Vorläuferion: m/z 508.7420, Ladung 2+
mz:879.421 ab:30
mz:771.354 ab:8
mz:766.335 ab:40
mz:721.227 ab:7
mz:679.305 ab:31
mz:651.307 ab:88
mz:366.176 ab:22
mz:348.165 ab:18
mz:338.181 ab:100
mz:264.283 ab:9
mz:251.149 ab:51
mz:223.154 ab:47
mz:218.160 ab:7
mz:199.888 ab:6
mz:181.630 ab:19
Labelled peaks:
- y2 +YR, 338.181
- y5 +PTD, 651.307
- y6 +D, 766.335
- y7 +L, 879.421
- b2 +HL, 251.149
- b3 +D, 366.176
- b6 +PTD, 679.305
- b3-H2O, 348.165
- a2, 223.154
Match: HLDPTDYR (99%)
Mods: none | Share of listed intensity explained: 88% | Backbone bonds with an ion: 4 of 7 | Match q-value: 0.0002

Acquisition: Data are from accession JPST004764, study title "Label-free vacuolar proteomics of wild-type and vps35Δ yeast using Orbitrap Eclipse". Organism of origin: Saccharomyces cerevisiae. Recorded for this sample: strain: BY4741; material: isolated vacuoles; genotype: wild type; time: stationary phase. The protease here was trypsin. Spectra were recorded on Orbitrap Eclipse using HCD fragmentation.